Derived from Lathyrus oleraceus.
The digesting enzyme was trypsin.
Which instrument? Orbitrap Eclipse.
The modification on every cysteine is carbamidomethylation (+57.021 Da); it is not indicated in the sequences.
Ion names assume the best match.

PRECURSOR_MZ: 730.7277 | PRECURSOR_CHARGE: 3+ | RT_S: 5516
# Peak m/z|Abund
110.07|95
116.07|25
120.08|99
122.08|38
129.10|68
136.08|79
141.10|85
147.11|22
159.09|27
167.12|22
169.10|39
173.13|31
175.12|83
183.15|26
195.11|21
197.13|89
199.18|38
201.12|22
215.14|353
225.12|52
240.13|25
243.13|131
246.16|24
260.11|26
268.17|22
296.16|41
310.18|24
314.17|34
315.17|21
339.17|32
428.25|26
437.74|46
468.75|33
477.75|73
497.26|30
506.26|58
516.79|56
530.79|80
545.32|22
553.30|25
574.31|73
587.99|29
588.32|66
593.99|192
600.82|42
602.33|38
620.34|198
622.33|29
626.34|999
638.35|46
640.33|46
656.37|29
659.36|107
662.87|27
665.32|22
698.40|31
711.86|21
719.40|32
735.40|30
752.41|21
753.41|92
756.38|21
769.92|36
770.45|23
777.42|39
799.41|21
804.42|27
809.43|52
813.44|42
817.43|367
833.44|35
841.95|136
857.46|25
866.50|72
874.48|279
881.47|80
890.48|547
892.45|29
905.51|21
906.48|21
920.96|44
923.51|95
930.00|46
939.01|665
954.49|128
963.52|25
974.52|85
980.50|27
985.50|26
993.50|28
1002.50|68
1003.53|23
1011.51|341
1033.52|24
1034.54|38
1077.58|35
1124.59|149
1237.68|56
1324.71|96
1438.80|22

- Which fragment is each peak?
  110.07 (imm(H)); 141.10 (int AP-CO); 159.09 (imm(W)); 167.12 (int PP-CO); 169.10 (int AP); 173.13 (int LS-CO); 175.12 (y1); 195.11 (int PP); 201.12 (int LS); 215.14 (a2); 225.12 (b2-H2O); 243.13 (b2); 246.16 (y2); 296.16 (b3-H2O); 314.17 (b3); 339.17 (int PPGS); 468.75 (y9-H2O^2); 477.75 (y9^2); 497.26 (y10-H2O^2); 506.26 (y10^2); 545.32 (y4); 553.30 (int PPGSTL); 602.33 (y5); 626.34 (y19^3); 659.36 (y6); 719.40 (y14^2); 769.92 (y15^2); 799.41 (y8-H2O); 813.44 (y16^2); 817.43 (y8); 833.44 (y17-NH3^2); 841.95 (y17^2); 881.47 (y18-H2O^2); 890.48 (y18^2); 930.00 (y19-H2O^2); 939.01 (y19^2); 954.49 (y9); 974.52 (y20^2); 993.50 (y10-H2O); 1011.51 (y10); 1124.59 (y11); 1237.68 (y12); 1324.71 (y13)

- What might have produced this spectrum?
  ELAPPGSTLSLIGHSAGGWLAR 99%